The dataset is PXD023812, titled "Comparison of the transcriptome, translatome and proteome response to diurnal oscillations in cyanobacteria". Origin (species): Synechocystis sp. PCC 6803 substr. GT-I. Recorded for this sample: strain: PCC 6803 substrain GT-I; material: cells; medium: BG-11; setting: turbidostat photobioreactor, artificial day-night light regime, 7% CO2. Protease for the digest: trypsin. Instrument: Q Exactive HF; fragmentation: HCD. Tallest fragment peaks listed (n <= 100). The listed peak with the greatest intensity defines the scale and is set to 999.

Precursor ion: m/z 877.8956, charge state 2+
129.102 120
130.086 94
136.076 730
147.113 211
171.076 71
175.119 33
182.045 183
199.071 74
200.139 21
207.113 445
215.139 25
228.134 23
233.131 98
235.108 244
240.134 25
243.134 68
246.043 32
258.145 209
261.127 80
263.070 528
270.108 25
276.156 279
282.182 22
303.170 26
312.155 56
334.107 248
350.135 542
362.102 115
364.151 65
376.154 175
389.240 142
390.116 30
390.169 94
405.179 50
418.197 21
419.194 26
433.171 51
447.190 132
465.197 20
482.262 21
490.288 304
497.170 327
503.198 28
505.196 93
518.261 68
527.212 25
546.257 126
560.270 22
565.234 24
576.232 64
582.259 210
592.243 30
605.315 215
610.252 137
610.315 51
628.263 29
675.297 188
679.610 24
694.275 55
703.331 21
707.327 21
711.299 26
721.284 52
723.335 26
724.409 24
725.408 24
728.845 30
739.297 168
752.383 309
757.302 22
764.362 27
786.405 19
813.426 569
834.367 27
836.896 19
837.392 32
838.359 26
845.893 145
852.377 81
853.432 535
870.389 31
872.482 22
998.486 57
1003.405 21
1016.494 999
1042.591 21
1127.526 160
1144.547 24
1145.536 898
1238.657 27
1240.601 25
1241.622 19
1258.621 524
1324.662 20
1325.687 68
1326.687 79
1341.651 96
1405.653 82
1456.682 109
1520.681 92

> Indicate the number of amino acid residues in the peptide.
14 amino acid residues.

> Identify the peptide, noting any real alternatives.
YADM(+15.99)LEYTFDTIEK
Match probability: 99%

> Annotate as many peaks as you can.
{"129.102": "y1-H2O", "130.086": "y1-NH3", "136.076": "Y immonium", "147.113": "y1", "207.113": "a2", "215.139": "internal-TI", "233.131": "internal-M(+15.99)L-CO", "235.108": "b2", "243.134": "internal-LE", "258.145": "y2-H2O", "261.127": "internal-M(+15.99)L", "263.070": "internal-DM(+15.99)", "276.156": "y2", "334.107": "internal-ADM(+15.99)", "350.135": "b3", "364.151": "internal-TFD", "376.154": "internal-DM(+15.99)L", "389.240": "y3", "390.169": "internal-M(+15.99)LE", "433.171": "b4-CH4SO", "447.190": "internal-ADM(+15.99)L", "465.197": "internal-TFDT", "490.288": "y4", "497.170": "b4", "505.196": "internal-DM(+15.99)LE", "527.212": "internal-YTFD", "546.257": "b5-CH4SO", "582.259": "a5", "592.243": "b5-H2O", "605.315": "y5", "610.252": "b5", "675.297": "b6-CH4SO", "703.331": "y11^2+", "711.299": "a6", "721.284": "b6-H2O", "739.297": "b6", "752.383": "y6", "838.359": "b7-CH4SO", "845.893": "prec-CH4SO^2+", "853.432": "y7", "998.486": "y8-H2O", "1003.405": "b8", "1016.494": "y8", "1127.526": "y9-H2O", "1145.536": "y9", "1240.601": "y10-H2O", "1258.621": "y10", "1341.651": "y11-CH4SO", "1405.653": "y11", "1456.682": "y12-CH4SO", "1520.681": "y12"}

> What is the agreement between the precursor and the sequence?
Calculated m/z 877.8951 implies an error of +0.6 ppm.